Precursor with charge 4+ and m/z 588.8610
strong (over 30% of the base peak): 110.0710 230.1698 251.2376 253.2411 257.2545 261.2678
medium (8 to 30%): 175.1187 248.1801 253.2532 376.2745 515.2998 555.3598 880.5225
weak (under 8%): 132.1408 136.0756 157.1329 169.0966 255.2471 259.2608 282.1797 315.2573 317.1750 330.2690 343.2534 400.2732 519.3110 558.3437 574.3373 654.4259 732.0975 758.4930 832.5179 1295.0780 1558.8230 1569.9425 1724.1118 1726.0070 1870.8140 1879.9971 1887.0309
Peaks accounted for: y1 (175.1187), y5 (555.3598), y6 (654.4259), y8 (880.5225), b1 (343.2534), b2 (400.2732), b3 (515.2998), b8 (1569.9425), a1 (315.2573), cleaved tag (230.1698)
Plausible peptides: {"[TMT6plex]-LGDENK[TMT6plex]K[TMT6plex]PEVPALVR": "very high"}
Mods: a TMT 6/10/11-plex tag on the N-terminus, a TMT 6/10/11-plex tag on K6 and a TMT 6/10/11-plex tag on K7 | Error: +0.2 ppm | Matched intensity: 23% | Bond coverage: 8 of 14 | Observed mass: 2351.415 Da | Order taken from the database: E4-K7, P11-V14

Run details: The sample was sourced from Mytilus galloprovincialis. Conditions of this sample: run type: fraction series; material: gills; mixed conditions: control, solvent control (acetone) and TDCPP 10 µg/L at 7 and 28 days; extract: high pH reversed-phase peptide fraction; fraction: fraction 6. Peptides were produced with trypsin as the protease. Acquired on LTQ Orbitrap Elite.